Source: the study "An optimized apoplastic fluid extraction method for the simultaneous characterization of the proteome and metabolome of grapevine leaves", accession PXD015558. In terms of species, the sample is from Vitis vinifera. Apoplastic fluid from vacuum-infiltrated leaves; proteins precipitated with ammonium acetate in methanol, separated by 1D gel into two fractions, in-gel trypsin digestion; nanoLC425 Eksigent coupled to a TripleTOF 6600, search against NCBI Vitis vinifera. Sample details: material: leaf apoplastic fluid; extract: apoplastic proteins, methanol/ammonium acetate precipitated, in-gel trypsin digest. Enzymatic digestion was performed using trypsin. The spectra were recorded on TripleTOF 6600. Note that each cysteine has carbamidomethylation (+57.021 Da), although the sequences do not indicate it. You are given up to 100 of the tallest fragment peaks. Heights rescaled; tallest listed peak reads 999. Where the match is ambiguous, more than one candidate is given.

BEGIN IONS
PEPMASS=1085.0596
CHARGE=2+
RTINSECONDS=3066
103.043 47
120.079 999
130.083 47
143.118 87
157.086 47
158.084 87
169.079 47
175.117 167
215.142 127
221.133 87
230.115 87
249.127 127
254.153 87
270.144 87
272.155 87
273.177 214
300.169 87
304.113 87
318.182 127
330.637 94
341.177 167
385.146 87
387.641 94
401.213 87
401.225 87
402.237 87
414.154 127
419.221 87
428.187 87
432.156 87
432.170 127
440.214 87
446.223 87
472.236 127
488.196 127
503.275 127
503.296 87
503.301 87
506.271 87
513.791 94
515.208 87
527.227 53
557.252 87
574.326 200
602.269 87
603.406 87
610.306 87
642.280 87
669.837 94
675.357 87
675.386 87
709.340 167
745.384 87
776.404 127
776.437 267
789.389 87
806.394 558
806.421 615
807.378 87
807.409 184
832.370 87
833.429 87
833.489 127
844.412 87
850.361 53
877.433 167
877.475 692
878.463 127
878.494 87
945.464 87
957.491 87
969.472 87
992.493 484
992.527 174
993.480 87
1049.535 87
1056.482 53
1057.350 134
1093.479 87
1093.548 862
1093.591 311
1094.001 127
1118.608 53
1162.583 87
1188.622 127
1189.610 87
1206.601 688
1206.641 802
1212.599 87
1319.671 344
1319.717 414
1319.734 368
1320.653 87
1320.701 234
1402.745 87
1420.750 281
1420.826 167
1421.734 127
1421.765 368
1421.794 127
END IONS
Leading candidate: GLFTSDQTLLTDTTTATQVR (99%)
Modifications: none | Formula: C92H153N25O35 | Intensity explained: 45% | Backbone bonds with an ion: 15 of 19 | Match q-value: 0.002 | Observed mass: 2168.105 Da | Stretches of unproven order: G1-F3, D6-Q7, Q18-V19
Fragment matches: {"120.079": "imm F", "1093.548": "y10", "1206.641": "y11", "877.475": "y8", "992.493": "y9", "1319.717": "y12", "1421.765": "y13 iso1", "1420.750": "y13", "776.437": "y7", "1320.701": "y12 iso1", "574.326": "y5", "175.117": "y1", "318.182": "b3", "432.170": "int TSDQ", "1188.622": "y11-H2O", "1421.734": "y13 iso1", "143.118": "a2", "300.169": "b3-H2O", "304.113": "int TSD", "401.213": "b4-H2O", "402.237": "y3", "419.221": "b4", "503.296": "y4", "506.271": "b5", "675.386": "y6", "832.370": "b8-H2O", "945.464": "b9-H2O", "993.480": "y9 iso1", "1189.610": "y11-NH3", "1402.745": "y13-H2O", "850.361": "b8"}